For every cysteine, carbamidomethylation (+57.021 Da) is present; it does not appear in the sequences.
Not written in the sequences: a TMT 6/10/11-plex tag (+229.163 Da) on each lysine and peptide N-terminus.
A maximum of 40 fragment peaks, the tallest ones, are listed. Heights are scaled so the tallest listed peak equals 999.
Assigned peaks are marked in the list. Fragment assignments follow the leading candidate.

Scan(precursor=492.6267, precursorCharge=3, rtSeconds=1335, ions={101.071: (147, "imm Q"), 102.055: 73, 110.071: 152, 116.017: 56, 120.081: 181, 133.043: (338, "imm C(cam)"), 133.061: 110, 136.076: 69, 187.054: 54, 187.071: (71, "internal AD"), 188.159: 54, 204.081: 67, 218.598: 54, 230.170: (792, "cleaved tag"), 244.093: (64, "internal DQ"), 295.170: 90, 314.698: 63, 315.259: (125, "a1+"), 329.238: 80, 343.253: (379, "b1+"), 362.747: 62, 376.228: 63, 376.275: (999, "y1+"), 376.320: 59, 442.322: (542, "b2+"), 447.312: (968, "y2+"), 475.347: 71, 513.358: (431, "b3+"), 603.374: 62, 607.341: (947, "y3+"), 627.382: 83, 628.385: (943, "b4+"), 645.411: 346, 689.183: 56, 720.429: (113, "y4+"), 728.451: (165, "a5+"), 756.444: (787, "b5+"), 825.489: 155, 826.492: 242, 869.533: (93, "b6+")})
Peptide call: IVADQLCAK [0.99]
Modifications: only the fixed ones | Chemical formula: C59[13C]8H116N14[15N]2O18S | Calculated monoisotopic mass: 1474.8583 Da | Precursor mass error: -0.0 ppm | Share of listed intensity explained: 77% | Species: Gallus gallus | Measured neutral mass: 1474.858 Da

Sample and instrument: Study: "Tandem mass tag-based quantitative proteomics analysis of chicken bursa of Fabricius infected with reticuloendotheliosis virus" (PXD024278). The biological source of the sample is Gallus gallus. Sample details: strain: specific-pathogen-free chicken; material: bursa of Fabricius; fraction: 5. Protein cleavage by trypsin. Instrument used: Q Exactive Plus. Fragmentation used: HCD.